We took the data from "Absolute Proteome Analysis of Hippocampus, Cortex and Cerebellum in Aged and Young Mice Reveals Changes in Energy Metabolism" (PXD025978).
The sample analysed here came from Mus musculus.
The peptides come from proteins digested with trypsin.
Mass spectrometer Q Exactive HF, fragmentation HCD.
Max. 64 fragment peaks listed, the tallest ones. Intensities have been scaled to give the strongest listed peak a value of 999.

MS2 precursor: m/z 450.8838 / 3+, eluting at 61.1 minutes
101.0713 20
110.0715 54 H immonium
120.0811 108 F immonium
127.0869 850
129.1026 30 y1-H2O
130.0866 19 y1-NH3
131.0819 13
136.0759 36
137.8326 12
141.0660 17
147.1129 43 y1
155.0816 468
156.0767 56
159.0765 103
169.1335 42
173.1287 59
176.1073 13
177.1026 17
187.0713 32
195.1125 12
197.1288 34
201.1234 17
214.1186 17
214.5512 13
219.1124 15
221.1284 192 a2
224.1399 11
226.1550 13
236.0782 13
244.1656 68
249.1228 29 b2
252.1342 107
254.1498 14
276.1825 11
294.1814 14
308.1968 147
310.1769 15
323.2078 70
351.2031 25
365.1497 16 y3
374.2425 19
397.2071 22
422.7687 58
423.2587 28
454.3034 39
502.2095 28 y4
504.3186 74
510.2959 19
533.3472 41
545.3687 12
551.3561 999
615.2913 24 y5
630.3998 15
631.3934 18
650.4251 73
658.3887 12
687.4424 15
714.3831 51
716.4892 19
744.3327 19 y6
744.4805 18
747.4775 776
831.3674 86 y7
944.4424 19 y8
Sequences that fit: {"TFASLSELHCDK": "good, 90%"}
Formula: C58H91N15O20S
Calculated mass: 1349.6286 Da
Precursor error: +0.8 ppm
Observed mass: 1349.630 Da
Residues whose order the peaks leave open: T1-F2, A3-S4, C10-D11